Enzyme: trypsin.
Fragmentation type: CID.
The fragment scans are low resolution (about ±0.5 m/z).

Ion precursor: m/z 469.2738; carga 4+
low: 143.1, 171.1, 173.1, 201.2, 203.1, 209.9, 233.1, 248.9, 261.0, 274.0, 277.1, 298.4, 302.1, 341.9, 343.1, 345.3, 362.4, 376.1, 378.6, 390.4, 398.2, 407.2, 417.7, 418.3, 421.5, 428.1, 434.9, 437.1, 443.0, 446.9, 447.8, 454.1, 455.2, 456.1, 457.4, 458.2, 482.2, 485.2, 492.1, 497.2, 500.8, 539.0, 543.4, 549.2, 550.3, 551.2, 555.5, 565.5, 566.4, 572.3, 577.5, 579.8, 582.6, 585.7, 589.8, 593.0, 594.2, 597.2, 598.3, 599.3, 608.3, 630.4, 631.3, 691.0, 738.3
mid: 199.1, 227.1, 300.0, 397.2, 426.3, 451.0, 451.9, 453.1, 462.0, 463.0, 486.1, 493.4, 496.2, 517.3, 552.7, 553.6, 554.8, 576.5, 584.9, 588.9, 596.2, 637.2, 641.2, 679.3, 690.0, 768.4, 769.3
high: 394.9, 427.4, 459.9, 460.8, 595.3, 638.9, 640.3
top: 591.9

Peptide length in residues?
17 residues in total.

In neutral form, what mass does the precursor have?
First m/z − 1.00728, then × 4: 1873.066 Da.

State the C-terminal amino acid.
Lysine (K)

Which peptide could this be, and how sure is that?
NKIEISIKPGAQVVYSK
Probability: 0.99

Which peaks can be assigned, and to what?
* 397.2 = y3
* 398.2 = y3 M+1
* 427.4 = b12 3+
* 485.2 = b4
* 496.2 = y4
* 497.2 = y4 M+1
* 595.3 = y5
* 596.2 = y5 M+1
* 598.3 = b5
* 638.9 = y12 2+
* 640.3 = b12 2+